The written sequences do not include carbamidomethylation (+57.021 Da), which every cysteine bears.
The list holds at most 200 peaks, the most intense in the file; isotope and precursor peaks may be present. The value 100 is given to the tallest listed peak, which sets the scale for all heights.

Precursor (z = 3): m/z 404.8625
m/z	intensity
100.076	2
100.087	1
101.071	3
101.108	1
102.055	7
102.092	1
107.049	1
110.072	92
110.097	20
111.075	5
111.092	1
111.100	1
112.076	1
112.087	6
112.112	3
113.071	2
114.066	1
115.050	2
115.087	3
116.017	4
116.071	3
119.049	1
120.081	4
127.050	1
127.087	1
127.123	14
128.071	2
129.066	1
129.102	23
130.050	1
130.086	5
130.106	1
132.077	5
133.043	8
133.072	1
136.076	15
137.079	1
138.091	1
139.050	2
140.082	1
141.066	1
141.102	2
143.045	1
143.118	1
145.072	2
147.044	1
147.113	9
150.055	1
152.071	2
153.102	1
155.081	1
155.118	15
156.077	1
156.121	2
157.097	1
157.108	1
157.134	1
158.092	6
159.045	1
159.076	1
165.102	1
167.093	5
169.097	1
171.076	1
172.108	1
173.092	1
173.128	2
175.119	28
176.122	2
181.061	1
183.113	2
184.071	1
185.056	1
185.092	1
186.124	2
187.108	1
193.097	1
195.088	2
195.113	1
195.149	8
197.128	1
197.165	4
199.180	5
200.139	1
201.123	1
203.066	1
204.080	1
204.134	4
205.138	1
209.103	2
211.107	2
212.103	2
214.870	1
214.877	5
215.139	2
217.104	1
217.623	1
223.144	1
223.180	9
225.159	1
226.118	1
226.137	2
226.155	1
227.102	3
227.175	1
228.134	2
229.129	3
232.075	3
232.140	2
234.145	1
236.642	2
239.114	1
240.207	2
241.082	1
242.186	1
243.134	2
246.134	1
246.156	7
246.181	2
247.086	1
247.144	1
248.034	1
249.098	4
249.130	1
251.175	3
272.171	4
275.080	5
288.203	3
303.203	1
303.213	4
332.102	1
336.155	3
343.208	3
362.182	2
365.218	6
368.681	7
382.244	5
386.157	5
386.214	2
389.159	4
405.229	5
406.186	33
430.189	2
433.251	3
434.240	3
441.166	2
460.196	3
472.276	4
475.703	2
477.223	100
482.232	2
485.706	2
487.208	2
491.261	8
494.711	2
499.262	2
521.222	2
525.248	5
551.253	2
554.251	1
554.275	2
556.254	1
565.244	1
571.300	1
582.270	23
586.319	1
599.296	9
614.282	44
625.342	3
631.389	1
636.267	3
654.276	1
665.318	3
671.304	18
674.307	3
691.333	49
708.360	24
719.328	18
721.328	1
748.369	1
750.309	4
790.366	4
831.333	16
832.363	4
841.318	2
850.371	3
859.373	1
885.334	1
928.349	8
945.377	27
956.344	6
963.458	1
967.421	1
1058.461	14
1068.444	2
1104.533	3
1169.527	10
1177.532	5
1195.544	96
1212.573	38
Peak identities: 101.108 (imm K) | 110.072 (imm H) | 111.075 (imm H isotope) | 112.087 (imm R-NH3) | 127.123 (a1) | 133.043 (imm C(cam)) | 155.118 (b1) | 156.121 (b1 isotope) | 157.108 (y1-H2O) | 158.092 (y1-NH3) | 167.093 (GH-CO internal) | 175.119 (y1) | 176.122 (y1 isotope) | 183.113 (b3-NH3^2) | 195.088 (GH internal) | 200.139 (IN-CO internal) | 204.080 (AC-CO internal) | 209.103 (HA internal) | 228.134 (IN internal) | 229.129 (y2-NH3) | 232.075 (AC internal) | 239.114 (y4^2) | 240.207 (a2) | 246.156 (y2) | 247.086 (NC-CO internal) | 251.175 (b2-NH3) | 275.080 (NC internal) | 332.102 (NCG internal) | 336.155 (y6^2) | 365.218 (b3-NH3) | 368.681 (b6^2) | 382.244 (b3) | 389.159 (y3-NH3) | 460.196 (y4-NH3) | 475.703 (b8-NH3^2) | 477.223 (y4) | 521.222 (y9-NH3^2) | 525.248 (b4-NH3) | 571.300 (a5) | 582.270 (b5-NH3) | 599.296 (b5) | 614.282 (y5) | 654.276 (y6-NH3) | 671.304 (y6) | 719.328 (b6-NH3) | 790.366 (b7-NH3) | 831.333 (y7) | 928.349 (y8-NH3) | 945.377 (y8) | 967.421 (b8) | 1058.461 (y9) | 1212.573 (prec)
Possible sequences:
#1 [Delta:H(2)C(2)]-KINCGHACAR, high
PTMs: an acetaldehyde adduct on the N-terminus
Monoisotopic mass: 1211.5652 Da
Matched intensity: 50%
Cleavages seen: 8 of 9
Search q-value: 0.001
Measured neutral mass: 1211.566 Da

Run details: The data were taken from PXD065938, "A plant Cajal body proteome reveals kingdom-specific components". The sample is from Nicotiana benthamiana. Sample details: material: leaf; extract: streptavidin-enriched biotinylated proteins; treatment: biotin labelling; method: Q Exactive HF, top7; pooled peak list. For digestion, trypsin was used. Multiply charged fragments may be listed at their singly charged m/z, since the data were charge-deconvoluted.